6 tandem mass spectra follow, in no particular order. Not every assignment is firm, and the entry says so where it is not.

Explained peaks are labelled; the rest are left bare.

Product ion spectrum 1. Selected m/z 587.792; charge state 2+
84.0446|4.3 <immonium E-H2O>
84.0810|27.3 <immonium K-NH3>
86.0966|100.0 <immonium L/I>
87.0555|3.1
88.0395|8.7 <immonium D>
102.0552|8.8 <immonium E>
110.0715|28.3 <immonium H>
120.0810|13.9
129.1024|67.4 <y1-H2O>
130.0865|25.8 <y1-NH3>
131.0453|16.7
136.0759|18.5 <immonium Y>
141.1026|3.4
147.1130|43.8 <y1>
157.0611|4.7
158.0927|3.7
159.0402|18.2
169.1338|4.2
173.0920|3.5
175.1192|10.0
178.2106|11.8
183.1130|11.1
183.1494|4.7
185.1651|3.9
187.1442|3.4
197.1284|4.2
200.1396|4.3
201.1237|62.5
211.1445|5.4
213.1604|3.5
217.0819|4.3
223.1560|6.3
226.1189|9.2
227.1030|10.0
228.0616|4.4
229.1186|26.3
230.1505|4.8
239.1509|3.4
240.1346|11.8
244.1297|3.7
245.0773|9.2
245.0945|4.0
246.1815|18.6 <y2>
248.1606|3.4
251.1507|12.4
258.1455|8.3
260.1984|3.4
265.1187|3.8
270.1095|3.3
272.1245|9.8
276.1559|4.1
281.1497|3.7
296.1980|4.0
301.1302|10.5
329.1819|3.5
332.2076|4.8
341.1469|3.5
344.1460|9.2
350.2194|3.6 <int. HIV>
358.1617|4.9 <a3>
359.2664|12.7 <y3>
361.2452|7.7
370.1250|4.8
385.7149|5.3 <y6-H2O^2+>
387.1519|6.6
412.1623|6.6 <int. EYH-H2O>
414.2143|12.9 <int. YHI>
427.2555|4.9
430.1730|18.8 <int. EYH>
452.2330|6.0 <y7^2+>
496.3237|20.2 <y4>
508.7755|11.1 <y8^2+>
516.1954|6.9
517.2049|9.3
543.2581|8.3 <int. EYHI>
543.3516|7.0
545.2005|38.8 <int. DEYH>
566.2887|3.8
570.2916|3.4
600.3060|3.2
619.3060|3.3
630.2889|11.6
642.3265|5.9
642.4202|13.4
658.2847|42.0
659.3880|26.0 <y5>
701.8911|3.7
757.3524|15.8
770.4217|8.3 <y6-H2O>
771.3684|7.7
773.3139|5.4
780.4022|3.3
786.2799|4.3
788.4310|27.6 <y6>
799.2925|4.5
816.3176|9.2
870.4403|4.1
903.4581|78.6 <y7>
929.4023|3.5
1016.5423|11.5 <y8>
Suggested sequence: (ac)-DLDEYHIVK picked at isotope +1 (prob. 0.99)
Formula: C53H80N12O18
Matched intensity: 53%
Neutral mass: 1173.569 Da (M+1 peak)
Residues the ladder does not order: none

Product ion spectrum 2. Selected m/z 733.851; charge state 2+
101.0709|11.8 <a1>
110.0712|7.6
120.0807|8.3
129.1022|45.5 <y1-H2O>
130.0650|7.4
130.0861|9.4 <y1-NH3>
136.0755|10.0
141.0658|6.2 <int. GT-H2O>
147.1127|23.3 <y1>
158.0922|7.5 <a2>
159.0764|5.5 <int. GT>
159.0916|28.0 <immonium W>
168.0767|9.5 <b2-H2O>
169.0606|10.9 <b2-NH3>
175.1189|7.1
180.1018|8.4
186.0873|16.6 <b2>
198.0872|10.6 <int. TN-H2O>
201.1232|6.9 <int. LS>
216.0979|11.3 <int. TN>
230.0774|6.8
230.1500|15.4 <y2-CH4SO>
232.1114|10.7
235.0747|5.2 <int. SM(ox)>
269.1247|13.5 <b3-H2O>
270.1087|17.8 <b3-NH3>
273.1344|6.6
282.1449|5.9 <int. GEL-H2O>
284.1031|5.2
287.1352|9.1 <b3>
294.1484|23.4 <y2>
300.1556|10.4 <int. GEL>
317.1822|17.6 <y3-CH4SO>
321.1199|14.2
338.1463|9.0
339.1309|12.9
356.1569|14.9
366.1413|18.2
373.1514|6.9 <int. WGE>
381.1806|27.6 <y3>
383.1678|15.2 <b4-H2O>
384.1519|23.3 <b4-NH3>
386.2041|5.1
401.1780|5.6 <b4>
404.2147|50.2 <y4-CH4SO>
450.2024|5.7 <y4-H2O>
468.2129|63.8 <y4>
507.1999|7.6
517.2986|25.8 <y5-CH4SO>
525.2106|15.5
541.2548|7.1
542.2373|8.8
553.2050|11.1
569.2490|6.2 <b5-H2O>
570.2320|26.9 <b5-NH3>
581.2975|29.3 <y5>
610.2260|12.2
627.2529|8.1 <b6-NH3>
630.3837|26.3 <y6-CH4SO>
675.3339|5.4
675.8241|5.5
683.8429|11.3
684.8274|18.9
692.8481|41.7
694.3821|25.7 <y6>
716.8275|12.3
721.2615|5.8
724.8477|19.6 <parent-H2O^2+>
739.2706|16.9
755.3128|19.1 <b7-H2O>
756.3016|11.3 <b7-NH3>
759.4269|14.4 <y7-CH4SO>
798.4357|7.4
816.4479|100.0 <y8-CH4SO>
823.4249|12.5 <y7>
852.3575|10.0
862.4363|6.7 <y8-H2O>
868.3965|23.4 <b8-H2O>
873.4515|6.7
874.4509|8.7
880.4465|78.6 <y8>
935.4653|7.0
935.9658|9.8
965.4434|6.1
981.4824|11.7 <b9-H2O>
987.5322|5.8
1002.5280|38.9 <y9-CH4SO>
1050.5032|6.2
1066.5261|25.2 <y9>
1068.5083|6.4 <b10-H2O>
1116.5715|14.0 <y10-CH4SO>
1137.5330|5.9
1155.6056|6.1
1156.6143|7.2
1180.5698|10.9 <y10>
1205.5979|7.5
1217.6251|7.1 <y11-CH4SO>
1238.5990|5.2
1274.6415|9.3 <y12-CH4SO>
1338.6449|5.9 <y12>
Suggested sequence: QGTNWGELLSSM(ox)K (prob. 0.99)
Formula: C62H99N17O22S
Matched intensity: 71%
Neutral mass: 1465.687 Da
Residues the ladder does not order: none

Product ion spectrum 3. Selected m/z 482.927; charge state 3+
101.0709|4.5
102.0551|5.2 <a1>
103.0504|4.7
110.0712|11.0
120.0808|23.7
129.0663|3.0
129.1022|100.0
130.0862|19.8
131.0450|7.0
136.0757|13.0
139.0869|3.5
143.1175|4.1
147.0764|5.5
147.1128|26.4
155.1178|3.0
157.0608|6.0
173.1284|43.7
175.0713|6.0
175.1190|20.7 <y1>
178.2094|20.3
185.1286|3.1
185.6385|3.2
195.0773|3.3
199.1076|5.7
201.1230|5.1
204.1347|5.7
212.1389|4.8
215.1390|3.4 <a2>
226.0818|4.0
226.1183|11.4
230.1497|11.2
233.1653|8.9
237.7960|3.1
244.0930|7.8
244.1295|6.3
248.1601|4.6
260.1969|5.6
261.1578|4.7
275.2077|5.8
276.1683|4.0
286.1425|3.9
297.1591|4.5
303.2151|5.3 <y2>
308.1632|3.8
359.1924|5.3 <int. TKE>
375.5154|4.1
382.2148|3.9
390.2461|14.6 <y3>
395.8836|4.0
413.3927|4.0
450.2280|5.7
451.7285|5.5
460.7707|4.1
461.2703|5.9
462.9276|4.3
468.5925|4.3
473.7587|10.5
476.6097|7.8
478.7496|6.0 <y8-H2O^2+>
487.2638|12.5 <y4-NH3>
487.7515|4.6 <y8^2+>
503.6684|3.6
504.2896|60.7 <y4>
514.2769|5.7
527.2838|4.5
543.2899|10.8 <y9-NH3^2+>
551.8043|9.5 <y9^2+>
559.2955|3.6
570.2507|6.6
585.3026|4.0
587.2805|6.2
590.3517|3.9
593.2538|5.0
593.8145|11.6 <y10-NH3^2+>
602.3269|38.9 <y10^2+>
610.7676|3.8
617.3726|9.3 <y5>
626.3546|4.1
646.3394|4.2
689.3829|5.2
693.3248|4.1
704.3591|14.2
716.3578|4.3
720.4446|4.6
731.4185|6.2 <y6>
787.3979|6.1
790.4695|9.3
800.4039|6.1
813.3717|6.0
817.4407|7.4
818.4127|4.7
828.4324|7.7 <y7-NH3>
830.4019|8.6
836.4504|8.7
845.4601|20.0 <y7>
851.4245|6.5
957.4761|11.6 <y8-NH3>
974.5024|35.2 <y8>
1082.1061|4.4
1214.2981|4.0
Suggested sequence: (ac)-SITKENNLNSKR picked at isotope +1 (prob. 0.99)
Formula: C59H104N20O22
Matched intensity: 32%
Neutral mass: 1445.759 Da (M+1 peak)
Residues the ladder does not order: S1-I2

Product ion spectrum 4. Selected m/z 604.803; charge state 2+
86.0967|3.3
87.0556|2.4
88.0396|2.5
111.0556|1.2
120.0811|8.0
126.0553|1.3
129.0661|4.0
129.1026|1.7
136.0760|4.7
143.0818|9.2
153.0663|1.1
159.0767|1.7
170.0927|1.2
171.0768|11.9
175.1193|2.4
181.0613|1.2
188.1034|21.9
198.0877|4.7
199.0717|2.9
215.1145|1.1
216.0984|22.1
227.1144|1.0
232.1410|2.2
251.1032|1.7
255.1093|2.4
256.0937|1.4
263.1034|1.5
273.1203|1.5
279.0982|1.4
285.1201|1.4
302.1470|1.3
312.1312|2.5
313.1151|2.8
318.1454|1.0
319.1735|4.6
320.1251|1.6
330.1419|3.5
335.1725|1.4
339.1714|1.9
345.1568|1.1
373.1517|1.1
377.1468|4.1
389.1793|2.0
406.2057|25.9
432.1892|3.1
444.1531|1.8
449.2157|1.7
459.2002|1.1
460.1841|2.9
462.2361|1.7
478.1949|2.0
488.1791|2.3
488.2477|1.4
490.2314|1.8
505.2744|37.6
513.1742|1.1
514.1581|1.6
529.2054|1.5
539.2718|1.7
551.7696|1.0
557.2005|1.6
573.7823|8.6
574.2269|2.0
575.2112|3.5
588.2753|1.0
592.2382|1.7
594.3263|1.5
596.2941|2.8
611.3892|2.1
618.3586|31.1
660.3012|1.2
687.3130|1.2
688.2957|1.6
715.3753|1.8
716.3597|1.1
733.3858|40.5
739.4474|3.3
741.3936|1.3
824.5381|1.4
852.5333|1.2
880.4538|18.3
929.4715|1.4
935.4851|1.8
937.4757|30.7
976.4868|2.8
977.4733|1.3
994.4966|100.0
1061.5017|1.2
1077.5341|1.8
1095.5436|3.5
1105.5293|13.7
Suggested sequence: not identified
Neutral mass: 1207.591 Da

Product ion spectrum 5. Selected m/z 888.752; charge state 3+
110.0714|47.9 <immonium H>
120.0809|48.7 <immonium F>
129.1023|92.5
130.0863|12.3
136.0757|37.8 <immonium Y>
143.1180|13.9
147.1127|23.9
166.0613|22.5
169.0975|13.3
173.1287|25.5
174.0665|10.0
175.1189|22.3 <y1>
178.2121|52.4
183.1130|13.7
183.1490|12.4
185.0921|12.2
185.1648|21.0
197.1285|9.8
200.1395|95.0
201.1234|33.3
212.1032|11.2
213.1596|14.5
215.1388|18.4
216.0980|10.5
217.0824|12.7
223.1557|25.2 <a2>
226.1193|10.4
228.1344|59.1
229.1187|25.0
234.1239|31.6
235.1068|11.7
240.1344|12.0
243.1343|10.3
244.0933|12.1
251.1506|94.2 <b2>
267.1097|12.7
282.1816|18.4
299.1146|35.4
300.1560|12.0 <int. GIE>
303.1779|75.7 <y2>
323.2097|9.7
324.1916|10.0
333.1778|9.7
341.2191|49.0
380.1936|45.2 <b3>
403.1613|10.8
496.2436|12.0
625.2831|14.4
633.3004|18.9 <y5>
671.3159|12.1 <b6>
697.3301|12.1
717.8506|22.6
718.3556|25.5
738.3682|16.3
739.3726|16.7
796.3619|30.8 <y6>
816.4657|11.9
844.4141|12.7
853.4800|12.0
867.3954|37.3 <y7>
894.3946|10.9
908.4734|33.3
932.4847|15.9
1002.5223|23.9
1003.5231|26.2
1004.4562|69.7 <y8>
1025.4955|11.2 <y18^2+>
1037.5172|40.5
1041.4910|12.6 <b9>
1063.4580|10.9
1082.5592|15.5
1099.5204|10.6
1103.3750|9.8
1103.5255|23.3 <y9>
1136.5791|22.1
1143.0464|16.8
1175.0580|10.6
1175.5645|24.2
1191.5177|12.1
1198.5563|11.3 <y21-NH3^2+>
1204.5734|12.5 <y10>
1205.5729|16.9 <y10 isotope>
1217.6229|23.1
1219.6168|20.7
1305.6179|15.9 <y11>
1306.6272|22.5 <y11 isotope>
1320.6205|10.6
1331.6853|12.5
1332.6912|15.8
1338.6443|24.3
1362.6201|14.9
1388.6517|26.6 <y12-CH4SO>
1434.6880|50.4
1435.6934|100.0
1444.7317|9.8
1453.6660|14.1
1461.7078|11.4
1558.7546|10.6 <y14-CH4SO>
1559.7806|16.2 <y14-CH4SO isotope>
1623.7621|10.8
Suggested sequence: LHESFGIEQGLM(ox)TTVHAYTNDQR picked at isotope +1 (prob. 0.85) or LHESFGIEQ(deam)GLM(ox)TTVHAYTNDQR (prob. 0.15)
The extra dalton could be deamidation or an isotope peak.
Formula: C114H175N33O39S
Matched intensity: 32%
Neutral mass: 2663.234 Da (M+1 peak)
Residues the ladder does not order: L1-H2, S4-F5, I7-Q9, G10-M12, T19-D21

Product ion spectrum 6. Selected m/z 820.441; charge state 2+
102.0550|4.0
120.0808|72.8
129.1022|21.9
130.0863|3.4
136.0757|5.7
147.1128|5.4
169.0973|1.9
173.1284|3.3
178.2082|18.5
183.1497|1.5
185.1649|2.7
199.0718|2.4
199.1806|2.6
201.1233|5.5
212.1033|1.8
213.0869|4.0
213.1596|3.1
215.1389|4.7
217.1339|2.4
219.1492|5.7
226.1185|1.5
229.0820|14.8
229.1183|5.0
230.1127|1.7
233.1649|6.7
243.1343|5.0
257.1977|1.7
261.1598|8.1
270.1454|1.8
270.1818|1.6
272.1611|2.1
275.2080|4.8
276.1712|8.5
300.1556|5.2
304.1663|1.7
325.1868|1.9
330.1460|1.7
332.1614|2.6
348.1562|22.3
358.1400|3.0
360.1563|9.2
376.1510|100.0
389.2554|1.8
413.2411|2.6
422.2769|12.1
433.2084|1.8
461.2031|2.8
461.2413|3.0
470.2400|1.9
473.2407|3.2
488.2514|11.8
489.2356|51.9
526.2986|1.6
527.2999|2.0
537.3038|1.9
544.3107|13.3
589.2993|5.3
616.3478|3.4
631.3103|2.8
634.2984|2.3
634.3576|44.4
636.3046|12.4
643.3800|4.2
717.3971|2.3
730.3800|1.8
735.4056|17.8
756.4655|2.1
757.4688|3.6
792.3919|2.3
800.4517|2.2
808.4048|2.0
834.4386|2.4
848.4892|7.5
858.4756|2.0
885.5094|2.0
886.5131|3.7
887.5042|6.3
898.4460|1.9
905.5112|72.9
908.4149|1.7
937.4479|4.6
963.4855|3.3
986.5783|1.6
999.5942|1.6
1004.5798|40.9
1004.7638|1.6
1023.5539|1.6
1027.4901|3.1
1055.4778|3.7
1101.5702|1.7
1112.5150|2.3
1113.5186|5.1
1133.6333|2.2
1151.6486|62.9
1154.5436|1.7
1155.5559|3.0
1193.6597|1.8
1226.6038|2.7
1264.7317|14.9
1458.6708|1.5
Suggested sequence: unknown
Neutral mass: 1638.867 Da

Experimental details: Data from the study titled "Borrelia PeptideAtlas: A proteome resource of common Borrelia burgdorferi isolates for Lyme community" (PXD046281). The sample material stems from Borreliella burgdorferi.